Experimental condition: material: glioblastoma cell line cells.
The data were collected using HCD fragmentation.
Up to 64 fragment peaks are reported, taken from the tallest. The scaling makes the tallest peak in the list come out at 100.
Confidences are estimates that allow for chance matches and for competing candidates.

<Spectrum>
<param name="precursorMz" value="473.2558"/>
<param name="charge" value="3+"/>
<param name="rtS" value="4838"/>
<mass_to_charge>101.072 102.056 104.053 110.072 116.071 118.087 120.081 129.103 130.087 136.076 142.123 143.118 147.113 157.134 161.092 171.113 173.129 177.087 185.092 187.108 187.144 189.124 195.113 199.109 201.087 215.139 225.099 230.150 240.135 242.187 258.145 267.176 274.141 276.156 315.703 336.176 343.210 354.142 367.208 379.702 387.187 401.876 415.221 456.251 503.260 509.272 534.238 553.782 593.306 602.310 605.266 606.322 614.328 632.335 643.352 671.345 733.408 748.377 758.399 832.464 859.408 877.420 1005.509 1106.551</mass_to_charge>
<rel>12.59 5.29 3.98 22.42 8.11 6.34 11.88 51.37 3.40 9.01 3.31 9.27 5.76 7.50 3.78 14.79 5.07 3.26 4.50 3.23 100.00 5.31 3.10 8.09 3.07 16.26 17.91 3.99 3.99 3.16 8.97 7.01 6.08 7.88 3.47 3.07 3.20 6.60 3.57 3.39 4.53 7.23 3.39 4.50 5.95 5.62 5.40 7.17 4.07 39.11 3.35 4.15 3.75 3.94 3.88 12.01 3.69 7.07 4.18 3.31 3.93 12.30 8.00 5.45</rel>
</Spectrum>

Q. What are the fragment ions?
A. y1 at 147.113, y2 at 276.156, y4 at 534.238, y6 at 748.377, y7 at 877.420, y8 at 1005.509, y8^2+ at 503.260, y9 at 1106.551, y9^2+ at 553.782, y10^2+ at 602.310, y10^3+ at 401.876, b2 at 215.139, y1-H2O at 129.103, y1-NH3 at 130.087, y2-H2O at 258.145, y3-H2O at 387.187, y7-H2O at 859.408, y10-H2O^2+ at 593.306, a2 at 187.144, internal-PT-CO at 171.113, internal-PT at 199.109, internal-TK at 230.150, imm. E at 102.056

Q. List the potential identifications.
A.
* TLPTKETIEQ[Deamidated]EK - very strong, 99%